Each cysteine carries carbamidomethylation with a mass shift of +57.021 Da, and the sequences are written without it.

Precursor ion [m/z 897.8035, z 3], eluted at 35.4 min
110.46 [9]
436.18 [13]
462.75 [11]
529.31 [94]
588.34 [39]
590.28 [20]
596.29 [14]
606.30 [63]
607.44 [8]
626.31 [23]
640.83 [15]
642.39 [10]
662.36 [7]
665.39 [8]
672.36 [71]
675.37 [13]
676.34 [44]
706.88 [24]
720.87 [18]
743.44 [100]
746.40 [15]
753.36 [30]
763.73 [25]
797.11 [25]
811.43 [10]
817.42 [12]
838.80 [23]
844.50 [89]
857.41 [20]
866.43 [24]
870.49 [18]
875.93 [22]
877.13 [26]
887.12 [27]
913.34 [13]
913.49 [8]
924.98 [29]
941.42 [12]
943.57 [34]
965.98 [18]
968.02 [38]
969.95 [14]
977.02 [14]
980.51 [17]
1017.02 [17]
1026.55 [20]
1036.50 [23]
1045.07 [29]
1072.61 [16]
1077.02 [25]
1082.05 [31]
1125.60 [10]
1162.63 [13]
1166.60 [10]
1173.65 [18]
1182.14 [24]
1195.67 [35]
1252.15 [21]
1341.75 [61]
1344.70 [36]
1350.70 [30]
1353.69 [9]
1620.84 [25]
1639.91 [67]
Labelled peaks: 529.31 is y5, 642.39 is y6, 662.36 is y13-H2O++, 706.88 is y14++, 743.44 is y7, 817.42 is y23+++, 844.50 is y8, 943.57 is y9, 1072.61 is y10, 1173.65 is y11, 1182.14 is y22++, 1341.75 is y13, 1639.91 is y16
Best hit: AAVSNYPSYVLNAPATEVTTLPSGLR, probability 90%
PTMs: none
Calculated mass: 2690.3915 Da
Precursor error: -1.1 ppm
Share of listed intensity explained: 33%
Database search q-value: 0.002
Observed mass: 2690.389 Da
Cleavage: one end was not made by the enzyme
Order not shown by the fragments: A1-V3, N5-V10, L11-N12, P14-A15, P22-R26

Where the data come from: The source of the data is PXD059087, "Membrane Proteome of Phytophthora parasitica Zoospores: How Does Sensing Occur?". Species of origin: Phytophthora nicotianae. Flagella and cell bodies separated, membrane proteins enriched (Mem-PER kit), SDS-PAGE gel bands trypsin-digested, C18 desalted; nanoElute C18 Aurora column, timsTOF Pro, positive DDA-PASEF, PEAKS label-free quantification. Sample conditions: material: zoospore flagella membrane fraction; time: zoospore stage; medium: V8 liquid medium, then 2% water agar for 7 days, zoospores released in water; extract: membrane-enriched (Mem-PER), SDS-PAGE gel band in-gel tryptic digest. Enzymatic digestion was performed using trypsin. Instrument | timsTOF Pro.